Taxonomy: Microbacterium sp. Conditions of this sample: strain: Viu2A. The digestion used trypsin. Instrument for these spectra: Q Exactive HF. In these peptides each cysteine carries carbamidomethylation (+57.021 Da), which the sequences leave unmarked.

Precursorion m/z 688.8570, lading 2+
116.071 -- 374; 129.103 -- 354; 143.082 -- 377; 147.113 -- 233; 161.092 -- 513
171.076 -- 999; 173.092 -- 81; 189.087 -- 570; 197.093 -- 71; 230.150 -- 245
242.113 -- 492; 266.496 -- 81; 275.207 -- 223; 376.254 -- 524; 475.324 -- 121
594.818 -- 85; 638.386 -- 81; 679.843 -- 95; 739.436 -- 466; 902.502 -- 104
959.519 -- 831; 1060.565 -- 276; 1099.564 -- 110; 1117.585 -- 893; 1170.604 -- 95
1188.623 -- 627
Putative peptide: STAGTGYTYVTKK
Assignment confidence: firm
PTMs: none; Cleavages seen: 11 of 12; Protein match: 50S ribosomal protein L33 (rpmG, A0ACD4B5S9); Measured neutral mass: 1375.699 Da; Residues whose order the peaks leave open: S1-T2
Peak annotations:
y1 147.113
y2 275.207
y3 376.254
y4 475.324
y5 638.386
y6 739.436
y7 902.502
y8 959.519
y9 1060.565
y10 1117.585
y11 1188.623
y11(2+) 594.818
b2 189.087
y1-18 129.103
y11-18 1170.604
b2-18 171.076
b3-18 242.113
a2 161.092
prec-18(2+) 679.843
int. TA 173.092
int. TK 230.150